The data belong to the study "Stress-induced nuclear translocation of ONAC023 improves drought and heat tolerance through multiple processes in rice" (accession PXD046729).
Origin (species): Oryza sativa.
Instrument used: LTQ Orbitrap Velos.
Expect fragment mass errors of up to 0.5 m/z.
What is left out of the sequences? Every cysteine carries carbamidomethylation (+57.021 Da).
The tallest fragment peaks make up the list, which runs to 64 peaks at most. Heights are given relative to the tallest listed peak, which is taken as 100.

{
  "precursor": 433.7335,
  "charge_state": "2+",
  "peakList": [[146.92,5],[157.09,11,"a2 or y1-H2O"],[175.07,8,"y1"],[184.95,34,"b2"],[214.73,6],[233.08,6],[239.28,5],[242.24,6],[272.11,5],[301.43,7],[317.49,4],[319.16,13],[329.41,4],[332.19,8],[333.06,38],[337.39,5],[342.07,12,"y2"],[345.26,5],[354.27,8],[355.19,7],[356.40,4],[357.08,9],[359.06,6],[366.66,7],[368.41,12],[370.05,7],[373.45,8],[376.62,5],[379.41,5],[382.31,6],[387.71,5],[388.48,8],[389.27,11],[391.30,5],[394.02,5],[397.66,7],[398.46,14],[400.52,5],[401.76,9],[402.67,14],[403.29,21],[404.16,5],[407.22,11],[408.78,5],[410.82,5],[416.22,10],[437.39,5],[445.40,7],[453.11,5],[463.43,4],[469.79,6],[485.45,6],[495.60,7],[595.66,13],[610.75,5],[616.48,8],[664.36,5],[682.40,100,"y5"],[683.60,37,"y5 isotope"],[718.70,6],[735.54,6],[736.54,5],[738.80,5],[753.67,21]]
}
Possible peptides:
* LAK[+42.0106]LGS[+79.9663]R (probable)
Modified residues: acetylation on K3 and phosphorylation on S6
Error: +11.7 ppm
Intensity explained: 31%
Bonds covered: 3 of 6
Stretches of unproven order: L1-A2, K3-G5